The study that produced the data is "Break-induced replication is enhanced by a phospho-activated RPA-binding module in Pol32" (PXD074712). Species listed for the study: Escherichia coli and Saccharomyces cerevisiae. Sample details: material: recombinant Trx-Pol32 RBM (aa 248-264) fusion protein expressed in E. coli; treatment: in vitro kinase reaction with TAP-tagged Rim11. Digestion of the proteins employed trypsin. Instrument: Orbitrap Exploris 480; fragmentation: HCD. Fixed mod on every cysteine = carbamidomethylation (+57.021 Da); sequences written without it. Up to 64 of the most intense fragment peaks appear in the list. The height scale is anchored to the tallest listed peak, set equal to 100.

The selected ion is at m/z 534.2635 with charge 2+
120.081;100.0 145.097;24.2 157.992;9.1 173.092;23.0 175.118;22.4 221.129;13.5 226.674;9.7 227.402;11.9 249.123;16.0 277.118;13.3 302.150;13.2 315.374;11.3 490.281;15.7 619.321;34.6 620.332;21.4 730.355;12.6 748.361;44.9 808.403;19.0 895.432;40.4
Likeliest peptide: ATFEEMIAR (confidence 0.99)
PTMs: none
Calculated monoisotopic mass: 1066.5117 Da
Mass error: +0.7 ppm
Matched intensity: 82%
Cleavages seen: 5 of 8
Protein's organism: Escherichia coli
Neutral mass: 1066.512 Da
Residues whose order the peaks leave open: A1-T2, M6-A8
Fragment assignments: 120.08 immonium F, 145.10 a2, 173.09 b2, 175.12 y1, 221.13 TF-CO internal, 249.12 TF internal, 277.12 FE internal, 302.15 b3-H2O, 490.28 y4, 619.32 y5, 730.36 y6-H2O, 748.36 y6, 895.43 y7